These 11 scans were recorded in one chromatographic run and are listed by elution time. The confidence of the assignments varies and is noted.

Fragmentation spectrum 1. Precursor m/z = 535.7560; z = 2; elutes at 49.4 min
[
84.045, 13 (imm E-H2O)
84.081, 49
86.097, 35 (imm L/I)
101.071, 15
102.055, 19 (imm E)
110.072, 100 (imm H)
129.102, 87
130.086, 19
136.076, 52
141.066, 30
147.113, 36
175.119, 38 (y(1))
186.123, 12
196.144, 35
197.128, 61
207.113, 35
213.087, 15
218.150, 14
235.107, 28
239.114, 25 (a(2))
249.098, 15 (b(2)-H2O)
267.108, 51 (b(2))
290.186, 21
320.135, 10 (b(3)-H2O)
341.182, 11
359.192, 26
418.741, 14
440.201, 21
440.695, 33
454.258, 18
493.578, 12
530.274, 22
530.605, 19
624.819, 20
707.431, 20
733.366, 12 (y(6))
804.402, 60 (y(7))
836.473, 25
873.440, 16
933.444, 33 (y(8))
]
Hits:
#1 HEAGC[Carbamidomethyl]EIVR 0.99
Mods: carbamidomethylation on C5
Backbone bonds with an ion: 4 of 8
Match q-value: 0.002
Measured neutral mass: 1069.497 Da

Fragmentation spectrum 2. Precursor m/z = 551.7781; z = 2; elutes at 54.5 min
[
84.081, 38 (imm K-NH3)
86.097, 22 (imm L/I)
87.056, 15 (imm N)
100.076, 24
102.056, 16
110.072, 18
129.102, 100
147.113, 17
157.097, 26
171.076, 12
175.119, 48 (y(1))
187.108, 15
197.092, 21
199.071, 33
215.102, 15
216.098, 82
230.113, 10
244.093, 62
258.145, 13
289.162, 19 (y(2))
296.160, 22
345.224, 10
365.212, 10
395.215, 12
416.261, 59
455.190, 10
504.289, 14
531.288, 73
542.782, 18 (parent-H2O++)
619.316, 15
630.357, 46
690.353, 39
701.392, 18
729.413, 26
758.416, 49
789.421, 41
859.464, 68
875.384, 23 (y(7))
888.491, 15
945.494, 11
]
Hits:
#1 KVNIDT[Formyl]DNR 0.35
#2 something unlisted 0.65
Measured neutral mass: 1101.542 Da

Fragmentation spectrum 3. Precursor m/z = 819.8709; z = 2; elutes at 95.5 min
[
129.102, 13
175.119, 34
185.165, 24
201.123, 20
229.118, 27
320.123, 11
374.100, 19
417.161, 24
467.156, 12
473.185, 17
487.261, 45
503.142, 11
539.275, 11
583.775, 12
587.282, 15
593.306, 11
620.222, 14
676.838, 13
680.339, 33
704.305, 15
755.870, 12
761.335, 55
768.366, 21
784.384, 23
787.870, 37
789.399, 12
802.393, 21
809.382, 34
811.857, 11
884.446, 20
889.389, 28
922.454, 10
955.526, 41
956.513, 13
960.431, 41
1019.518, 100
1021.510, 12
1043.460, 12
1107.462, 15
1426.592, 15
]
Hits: none found
Measured neutral mass: 1637.727 Da

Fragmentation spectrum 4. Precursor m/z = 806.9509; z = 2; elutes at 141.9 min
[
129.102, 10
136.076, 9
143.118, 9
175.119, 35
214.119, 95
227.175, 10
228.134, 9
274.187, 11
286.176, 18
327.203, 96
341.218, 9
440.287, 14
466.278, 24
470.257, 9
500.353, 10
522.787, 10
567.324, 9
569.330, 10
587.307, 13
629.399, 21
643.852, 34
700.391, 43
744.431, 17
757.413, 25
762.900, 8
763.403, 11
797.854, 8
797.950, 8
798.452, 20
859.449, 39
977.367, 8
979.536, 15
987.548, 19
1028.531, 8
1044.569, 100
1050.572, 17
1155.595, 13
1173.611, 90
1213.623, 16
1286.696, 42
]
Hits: no peptide assigned
Measured neutral mass: 1611.887 Da

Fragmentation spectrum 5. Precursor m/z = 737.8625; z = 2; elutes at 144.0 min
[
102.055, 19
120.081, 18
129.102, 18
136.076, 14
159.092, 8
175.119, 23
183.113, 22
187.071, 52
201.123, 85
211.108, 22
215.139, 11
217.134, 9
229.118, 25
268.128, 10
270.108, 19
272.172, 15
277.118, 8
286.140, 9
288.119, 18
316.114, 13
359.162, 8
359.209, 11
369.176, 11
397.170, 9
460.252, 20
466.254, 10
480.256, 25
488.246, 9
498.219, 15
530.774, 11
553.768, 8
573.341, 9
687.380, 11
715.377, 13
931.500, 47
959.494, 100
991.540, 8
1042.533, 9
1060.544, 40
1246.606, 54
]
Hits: no reliable match
Measured neutral mass: 1473.710 Da

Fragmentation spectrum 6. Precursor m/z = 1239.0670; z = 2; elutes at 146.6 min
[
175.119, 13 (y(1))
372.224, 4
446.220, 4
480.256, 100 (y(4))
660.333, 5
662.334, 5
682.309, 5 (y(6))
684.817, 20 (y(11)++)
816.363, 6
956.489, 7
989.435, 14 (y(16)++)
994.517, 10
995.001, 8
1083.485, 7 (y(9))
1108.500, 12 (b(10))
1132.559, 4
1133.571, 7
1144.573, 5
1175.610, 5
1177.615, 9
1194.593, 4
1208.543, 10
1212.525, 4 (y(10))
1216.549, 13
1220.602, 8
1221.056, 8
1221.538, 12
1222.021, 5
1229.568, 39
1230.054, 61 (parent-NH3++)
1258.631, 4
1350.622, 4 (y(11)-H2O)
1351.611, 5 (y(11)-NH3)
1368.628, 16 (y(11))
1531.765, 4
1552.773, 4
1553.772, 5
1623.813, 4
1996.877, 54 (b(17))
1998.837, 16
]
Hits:
#1 AQLGEAFEFDRETYHSDGTFR selected as M+1 0.90
Mods: none
Backbone bonds with an ion: 7 of 20
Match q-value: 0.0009
Measured neutral mass: 2476.119 Da (M+1 peak)

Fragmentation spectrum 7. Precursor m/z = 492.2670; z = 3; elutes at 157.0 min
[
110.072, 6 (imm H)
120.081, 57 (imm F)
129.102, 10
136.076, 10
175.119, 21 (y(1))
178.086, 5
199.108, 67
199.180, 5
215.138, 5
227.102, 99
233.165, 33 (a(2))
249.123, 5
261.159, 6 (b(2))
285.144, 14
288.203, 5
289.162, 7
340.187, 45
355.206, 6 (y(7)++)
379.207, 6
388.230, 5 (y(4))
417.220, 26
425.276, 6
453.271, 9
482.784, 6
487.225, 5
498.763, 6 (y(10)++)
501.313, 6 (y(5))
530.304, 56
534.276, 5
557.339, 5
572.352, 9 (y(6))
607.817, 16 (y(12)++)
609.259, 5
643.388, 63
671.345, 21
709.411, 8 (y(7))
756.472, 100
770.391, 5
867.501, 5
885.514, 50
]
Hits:
#1 FIFADATHAIAAAR 0.98
Mods: none
Backbone bonds with an ion: 7 of 13
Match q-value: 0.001
Measured neutral mass: 1473.779 Da

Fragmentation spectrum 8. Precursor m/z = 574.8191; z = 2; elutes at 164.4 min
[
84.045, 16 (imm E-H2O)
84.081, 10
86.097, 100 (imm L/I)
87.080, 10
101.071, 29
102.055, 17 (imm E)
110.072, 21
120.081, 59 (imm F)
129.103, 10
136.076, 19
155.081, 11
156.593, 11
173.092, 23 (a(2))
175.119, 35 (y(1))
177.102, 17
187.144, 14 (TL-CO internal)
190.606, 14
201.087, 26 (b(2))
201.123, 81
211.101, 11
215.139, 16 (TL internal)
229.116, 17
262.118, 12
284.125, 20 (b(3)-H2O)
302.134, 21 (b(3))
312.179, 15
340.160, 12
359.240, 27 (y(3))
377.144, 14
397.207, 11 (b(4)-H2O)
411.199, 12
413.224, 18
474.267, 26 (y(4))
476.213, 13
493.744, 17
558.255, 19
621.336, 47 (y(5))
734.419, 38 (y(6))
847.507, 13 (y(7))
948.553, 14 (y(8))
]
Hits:
#1 AETLLFN[Deamidated]ALR 0.99
Mods: deamidation on N7
Backbone bonds with an ion: 7 of 9
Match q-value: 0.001
Measured neutral mass: 1147.624 Da

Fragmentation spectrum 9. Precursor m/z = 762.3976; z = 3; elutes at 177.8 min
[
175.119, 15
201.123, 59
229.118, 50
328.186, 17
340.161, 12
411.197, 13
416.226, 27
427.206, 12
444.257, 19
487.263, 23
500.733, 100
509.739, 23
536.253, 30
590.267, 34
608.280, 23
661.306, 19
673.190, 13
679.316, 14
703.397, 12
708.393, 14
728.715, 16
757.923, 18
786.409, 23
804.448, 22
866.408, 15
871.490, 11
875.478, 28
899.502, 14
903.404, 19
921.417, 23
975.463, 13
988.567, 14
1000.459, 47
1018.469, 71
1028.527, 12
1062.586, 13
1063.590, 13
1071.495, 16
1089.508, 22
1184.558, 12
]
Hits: no confident match
Measured neutral mass: 2284.171 Da

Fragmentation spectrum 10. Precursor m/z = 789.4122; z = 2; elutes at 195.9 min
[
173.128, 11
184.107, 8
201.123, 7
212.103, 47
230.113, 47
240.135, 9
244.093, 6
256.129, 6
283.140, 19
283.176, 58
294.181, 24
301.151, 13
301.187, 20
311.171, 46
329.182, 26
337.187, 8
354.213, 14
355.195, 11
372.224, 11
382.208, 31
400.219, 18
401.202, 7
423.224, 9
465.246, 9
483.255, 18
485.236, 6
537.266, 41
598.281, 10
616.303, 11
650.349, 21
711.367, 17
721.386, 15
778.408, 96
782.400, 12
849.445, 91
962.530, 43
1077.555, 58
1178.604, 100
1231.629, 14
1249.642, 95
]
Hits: no confident match
Measured neutral mass: 1576.810 Da

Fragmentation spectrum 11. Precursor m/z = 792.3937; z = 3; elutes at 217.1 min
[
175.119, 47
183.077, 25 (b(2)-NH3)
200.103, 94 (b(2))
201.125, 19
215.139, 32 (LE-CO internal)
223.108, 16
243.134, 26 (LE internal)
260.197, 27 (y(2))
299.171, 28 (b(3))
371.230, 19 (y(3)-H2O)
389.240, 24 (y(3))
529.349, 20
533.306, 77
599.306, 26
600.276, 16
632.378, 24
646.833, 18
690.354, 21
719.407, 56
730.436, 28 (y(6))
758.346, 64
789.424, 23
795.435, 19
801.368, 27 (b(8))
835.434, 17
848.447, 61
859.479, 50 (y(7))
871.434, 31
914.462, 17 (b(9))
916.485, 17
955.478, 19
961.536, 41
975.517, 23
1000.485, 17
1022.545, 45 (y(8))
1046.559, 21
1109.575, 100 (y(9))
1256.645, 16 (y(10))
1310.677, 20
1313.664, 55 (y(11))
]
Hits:
#1 AQVNSVSDLM[Oxidation]GFSYEDLLEIK selected as M+1 0.90
Mods: oxidation on M10
Backbone bonds with an ion: 12 of 20
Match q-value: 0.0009
Measured neutral mass: 2374.159 Da (M+1 peak)

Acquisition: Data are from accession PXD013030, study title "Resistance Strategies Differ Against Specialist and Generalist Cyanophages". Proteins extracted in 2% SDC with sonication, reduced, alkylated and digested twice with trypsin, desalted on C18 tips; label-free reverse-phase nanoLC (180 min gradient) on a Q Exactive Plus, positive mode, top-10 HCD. Sample details: organism: Synechococcus; treatment: cyanophage infection. The proteins were cleaved with trypsin. The fragments were produced by HCD.